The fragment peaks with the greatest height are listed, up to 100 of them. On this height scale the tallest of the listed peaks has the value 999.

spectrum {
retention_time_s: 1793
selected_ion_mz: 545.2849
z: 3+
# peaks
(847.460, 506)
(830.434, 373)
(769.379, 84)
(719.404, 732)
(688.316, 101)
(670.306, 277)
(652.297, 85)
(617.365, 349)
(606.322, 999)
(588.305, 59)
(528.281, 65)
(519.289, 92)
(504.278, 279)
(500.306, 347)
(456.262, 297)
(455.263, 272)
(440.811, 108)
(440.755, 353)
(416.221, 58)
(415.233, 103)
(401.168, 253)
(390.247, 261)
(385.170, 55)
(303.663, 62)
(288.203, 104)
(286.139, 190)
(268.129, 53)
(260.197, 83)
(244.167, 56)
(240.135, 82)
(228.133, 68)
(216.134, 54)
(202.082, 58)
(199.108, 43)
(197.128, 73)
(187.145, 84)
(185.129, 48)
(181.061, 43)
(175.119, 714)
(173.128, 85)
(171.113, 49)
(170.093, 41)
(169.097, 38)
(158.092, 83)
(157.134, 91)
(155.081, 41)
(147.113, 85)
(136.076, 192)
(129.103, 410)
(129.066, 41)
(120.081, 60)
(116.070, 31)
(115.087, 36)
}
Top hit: (+27.99)-EKDSSLVQLSESKR (prob. 80%); alternatively none of these (prob. 20%)
Observed mass: 1632.833 Da
Peak assignments: 175.119 y1; 390.247 y3; 519.289 y4; 606.322 y5; 303.663 y5^2+; 719.404 y6; 847.460 y7; 286.139 b2; 401.168 b3; 688.316 b6; 158.092 y1-17; 588.305 y5-18; 830.434 y7-17; 415.233 y7-18^2+; 268.129 b2-18; 670.306 b6-18; 769.379 b7-18; 216.134 internal-SK; 228.133 internal-VQ

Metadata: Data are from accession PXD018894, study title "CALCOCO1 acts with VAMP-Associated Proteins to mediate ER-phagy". The sample derives from Homo sapiens. Recorded for this sample: strain: Flp-In T-REx HEK293; material: cell lysate; genotype: stable expression of EGFP-CALCOCO1; treatment: bait: EGFP-CALCOCO1; extract: GFP immunoprecipitate. Cleavage enzyme: trypsin. Peptides were fragmented with HCD and the spectra were recorded on Q Exactive.